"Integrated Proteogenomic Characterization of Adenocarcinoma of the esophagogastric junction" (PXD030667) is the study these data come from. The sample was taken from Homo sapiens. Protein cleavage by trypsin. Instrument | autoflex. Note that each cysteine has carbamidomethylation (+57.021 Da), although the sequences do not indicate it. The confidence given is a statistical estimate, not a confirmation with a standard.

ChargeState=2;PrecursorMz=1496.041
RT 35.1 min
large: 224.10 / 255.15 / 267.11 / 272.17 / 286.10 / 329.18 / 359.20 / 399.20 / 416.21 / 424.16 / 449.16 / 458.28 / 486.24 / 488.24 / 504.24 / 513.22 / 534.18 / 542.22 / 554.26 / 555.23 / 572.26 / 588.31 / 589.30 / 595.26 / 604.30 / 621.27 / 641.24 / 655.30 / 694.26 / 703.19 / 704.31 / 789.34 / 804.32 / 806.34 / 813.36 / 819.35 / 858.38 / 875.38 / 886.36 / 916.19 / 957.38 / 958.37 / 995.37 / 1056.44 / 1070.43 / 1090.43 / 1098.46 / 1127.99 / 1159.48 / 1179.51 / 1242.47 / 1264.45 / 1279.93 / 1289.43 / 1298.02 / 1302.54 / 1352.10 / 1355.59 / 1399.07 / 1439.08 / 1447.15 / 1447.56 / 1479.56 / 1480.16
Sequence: SISQSSTDSYSSAAS(+79.97)YTDS(+79.97)SDDETSPR
Certainty: very low, 20%
Next best: SISQSSTDSYSS(+79.97)AASYTDS(+79.97)SDDETSPR, very low, 10%; SISQSSTDSYSSAAS(+79.97)YTDSS(+79.97)DDETSPR, very low, 10%; SISQSSTDSYS(+79.97)SAASYTDS(+79.97)SDDETSPR, very low, 5%
Fragment assignments for the leading candidate: 359.20: y3 | 272.17: y2 | 1090.43: y10-98 | 572.26: b6-18 | 806.34: b8 | 589.30: y5 | 875.38: b9-18 | 1279.93: y23-17^2 | 255.15: y2-17 | 704.31: y6 | 1056.44: b10 | 416.21: b4 | 329.18: int(ISQ) | 789.34: b8-17 | 819.35: y7